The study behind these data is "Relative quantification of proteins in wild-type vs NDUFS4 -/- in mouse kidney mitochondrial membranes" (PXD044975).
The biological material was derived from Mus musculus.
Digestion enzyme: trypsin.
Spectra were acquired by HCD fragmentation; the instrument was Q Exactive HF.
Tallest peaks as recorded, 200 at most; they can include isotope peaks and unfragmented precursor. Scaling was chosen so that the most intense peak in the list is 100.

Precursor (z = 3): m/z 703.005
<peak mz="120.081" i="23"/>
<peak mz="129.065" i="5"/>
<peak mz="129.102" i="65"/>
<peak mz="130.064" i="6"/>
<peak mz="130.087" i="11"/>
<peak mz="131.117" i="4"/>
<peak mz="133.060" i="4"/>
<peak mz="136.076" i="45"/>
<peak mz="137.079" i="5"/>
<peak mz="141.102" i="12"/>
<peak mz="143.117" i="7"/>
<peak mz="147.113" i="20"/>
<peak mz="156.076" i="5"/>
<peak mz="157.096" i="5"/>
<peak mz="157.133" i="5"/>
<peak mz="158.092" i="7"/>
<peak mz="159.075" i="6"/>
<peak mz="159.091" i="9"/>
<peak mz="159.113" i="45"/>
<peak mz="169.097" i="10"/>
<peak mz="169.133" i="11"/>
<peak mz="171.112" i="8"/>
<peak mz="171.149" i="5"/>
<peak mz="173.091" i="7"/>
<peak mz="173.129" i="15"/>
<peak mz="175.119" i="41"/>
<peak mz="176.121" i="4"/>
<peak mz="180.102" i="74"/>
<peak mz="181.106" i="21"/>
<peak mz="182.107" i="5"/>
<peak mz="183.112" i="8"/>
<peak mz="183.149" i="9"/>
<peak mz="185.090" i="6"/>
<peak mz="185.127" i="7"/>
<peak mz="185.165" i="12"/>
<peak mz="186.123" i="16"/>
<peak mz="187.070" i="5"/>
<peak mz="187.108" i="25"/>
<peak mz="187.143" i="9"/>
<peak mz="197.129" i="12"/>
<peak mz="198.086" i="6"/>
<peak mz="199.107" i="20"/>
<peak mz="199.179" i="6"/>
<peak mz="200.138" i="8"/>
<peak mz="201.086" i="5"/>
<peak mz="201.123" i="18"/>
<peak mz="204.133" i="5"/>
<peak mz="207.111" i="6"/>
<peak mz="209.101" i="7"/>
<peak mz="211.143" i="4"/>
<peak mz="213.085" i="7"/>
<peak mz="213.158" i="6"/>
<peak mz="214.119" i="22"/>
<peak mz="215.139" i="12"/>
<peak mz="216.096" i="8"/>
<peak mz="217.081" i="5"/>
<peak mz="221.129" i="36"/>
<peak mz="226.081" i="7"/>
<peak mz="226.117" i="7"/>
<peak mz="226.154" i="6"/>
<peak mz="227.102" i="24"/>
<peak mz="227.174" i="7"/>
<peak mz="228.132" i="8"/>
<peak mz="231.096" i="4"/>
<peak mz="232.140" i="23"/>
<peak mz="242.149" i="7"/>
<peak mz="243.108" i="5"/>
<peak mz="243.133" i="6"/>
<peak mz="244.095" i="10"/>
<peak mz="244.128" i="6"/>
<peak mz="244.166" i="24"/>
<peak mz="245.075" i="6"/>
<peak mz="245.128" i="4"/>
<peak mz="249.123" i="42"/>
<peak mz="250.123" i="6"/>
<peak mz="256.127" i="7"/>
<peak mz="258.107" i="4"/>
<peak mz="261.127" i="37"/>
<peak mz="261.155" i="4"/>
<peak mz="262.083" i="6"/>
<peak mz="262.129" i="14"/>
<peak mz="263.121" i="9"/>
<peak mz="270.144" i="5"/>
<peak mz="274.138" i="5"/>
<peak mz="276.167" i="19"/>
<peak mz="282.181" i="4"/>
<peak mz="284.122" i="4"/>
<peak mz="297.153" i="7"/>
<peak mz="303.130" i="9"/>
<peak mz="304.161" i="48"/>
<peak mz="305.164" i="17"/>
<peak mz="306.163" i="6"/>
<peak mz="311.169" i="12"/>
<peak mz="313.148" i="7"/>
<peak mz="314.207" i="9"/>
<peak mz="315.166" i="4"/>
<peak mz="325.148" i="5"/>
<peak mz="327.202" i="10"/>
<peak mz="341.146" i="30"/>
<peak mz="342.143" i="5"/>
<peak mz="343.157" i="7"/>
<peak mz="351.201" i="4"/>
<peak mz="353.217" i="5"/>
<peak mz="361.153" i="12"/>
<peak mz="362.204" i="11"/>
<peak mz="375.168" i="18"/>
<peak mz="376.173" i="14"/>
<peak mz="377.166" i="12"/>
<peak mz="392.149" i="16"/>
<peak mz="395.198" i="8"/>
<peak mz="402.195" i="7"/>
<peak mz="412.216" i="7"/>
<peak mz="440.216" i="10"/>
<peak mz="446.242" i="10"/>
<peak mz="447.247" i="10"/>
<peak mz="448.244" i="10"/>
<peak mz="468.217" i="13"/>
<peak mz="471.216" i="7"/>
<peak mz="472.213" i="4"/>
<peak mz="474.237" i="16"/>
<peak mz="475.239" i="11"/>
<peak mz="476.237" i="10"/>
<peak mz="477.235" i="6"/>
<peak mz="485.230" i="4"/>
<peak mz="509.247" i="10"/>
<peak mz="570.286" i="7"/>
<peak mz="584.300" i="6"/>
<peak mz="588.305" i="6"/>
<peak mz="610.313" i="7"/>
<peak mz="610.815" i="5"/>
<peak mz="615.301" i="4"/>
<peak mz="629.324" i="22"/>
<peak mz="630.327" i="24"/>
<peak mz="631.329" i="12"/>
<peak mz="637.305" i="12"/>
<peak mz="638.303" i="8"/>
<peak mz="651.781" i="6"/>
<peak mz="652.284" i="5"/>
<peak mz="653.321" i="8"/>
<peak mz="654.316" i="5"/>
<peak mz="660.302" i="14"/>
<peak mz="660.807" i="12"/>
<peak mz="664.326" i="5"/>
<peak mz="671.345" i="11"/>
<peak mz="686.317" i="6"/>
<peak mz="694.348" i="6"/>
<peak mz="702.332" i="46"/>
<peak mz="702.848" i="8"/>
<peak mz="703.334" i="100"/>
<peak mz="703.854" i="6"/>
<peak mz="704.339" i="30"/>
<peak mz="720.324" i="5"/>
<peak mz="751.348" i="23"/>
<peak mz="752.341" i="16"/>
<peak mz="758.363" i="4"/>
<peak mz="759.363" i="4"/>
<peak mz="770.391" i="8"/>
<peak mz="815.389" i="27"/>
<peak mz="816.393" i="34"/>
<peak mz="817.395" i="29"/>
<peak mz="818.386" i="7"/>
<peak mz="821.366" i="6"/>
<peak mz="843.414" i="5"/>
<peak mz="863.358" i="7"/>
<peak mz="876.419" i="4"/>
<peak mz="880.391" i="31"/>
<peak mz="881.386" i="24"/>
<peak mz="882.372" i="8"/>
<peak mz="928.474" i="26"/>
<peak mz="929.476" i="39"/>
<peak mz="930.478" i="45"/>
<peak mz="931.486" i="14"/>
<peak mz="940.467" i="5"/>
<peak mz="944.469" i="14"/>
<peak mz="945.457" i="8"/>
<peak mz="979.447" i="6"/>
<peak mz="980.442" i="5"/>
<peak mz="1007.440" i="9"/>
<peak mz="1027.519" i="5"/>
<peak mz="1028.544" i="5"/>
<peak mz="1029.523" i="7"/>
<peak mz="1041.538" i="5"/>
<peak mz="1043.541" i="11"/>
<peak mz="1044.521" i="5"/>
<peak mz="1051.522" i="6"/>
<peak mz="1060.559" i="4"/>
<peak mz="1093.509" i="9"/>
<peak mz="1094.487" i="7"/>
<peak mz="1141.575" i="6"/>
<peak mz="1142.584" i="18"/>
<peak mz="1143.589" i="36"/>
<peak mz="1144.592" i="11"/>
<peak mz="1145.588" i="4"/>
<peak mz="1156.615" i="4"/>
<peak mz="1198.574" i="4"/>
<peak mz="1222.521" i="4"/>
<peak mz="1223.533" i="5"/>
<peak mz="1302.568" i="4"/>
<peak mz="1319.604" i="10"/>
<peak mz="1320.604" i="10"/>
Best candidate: SVSSQVTVPENVENQNYGR
Confidence in the match: 0.99
Competing matches: none
Molecular formula: C87H139N27O34; Monoisotopic mass: 2105.9978 Da; Share of listed intensity explained: 19%; Source protein: Low-density lipoprotein receptor-related protein 2 (Lrp2, A2ARV4); Residues: 4544-4562; Taxon: Mus musculus; Precursor neutral mass: 2105.993 Da; Specificity: one end was not made by the enzyme; Order taken from the database: S1-V2, S4-V8, P9-E10, N11-V12, N16-Y17
Explained peaks: 175.119 (y1), 232.140 (y2), 509.247 (y4), 637.305 (y5), 751.348 (y6), 880.391 (y7), 1093.509 (y9), 1319.604 (y11), 660.302 (y11^2), 187.108 (b2), 274.138 (b3), 158.092 (y1-17), 863.358 (y7-17), 1302.568 (y11-17), 169.097 (b2-18), 256.127 (b3-18), 471.216 (b5-18), 570.286 (b6-18), 159.113 (a2), 297.153 (int(SQV-18)), 303.130 (int(SSQ)), 315.166 (int(SQV)), 341.146 (int(PEN)), 440.216 (int(VPEN)), 136.076 (imm Y), 137.079 (imm Y iso1), 176.121 (y1 iso1), 638.303 (y5 iso1), 660.807 (y11^2 iso1), 881.386 (y7 iso1), 1320.604 (y11 iso1)